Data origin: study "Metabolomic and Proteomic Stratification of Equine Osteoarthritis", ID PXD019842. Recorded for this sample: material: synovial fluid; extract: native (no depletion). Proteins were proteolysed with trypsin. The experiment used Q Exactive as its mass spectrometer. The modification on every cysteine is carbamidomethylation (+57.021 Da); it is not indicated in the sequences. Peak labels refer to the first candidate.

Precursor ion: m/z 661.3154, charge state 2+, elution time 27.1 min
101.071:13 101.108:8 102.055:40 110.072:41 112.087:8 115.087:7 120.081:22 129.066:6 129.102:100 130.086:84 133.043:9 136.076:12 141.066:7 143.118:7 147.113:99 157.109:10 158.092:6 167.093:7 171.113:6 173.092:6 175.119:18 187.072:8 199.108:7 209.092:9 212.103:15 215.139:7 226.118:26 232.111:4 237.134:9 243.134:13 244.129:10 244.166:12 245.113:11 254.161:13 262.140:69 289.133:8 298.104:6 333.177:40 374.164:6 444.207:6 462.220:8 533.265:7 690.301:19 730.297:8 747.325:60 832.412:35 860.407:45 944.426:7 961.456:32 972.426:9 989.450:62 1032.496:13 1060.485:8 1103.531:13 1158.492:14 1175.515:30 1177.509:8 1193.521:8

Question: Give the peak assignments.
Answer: {"147.113": "y1 +K", "262.140": "y2 +D", "333.177": "y3 +A", "462.220": "y4 +E", "254.161": "b2 +RP", "690.301": "b5 +CFE", "747.325": "b6 +G", "374.164": "b6++", "860.407": "b7 +L", "989.450": "b8 +E", "1060.485": "b9 +A", "1175.515": "b10 +D", "129.102": "y1-H2O", "130.086": "y1-NH3", "244.129": "y2-H2O", "245.113": "y2-NH3", "444.207": "y4-H2O", "237.134": "b2-NH3", "730.297": "b6-NH3", "972.426": "b8-NH3", "1158.492": "b10-NH3", "832.412": "a7", "961.456": "a8", "1032.496": "a9", "143.118": "int GL-CO", "171.113": "int GL", "187.072": "int EG", "215.139": "int LE-CO", "243.134": "int LE", "101.108": "immonium K", "102.055": "immonium E", "112.087": "immonium R-NH3", "120.081": "immonium F", "133.043": "immonium C(cam)"}

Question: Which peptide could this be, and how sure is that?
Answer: RPCFEGLEADK
Certainty: almost certain
Close rivals: nothing close

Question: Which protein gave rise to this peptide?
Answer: Afamin (AFM, F7B3I5), residues 507 to 517.